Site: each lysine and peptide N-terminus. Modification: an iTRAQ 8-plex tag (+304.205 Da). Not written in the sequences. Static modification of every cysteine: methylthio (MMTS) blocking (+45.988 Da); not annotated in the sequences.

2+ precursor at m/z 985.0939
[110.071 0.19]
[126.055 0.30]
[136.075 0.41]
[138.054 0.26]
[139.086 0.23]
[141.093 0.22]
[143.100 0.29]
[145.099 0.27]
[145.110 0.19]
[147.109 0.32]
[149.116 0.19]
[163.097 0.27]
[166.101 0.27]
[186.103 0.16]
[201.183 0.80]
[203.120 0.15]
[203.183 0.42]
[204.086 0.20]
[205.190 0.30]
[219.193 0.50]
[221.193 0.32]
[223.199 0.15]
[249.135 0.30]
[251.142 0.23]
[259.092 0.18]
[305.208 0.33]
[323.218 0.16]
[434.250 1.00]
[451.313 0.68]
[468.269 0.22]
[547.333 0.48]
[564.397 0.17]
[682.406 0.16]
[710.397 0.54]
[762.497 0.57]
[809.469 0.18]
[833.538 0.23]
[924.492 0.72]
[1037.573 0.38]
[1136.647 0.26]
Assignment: ELYVDLVAPTLK
Reliability: very strong
Other possibilities: none
PTMs: only the fixed ones; Molecular formula: C78[13C]14H153N19[15N]2O25; Precursor error: -1.2 ppm; Cleavages seen: 10 of 11; Precursor neutral mass: 1968.173 Da
Peak assignments:
y1 +K 451.313
y2 +L 564.397
y4 +PT 762.497
y5 +A 833.538
b1 +E 434.250
b2 +L 547.333
b3 +Y 710.397
b4 +V 809.469
b5 +D 924.492
b6 +L 1037.573
b7 +V 1136.647
a3 682.406
imm(Y) 136.075
intact tag 305.208

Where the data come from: Material from Trichinella pseudospiralis was analysed. Sample details: material: excretory-secretory products of muscle larvae; time: muscle larva stage; isolates mixed: USA, Australia, Russia (2 channels each). The digest was prepared with trypsin. The experiment used Q Exactive as its mass spectrometer.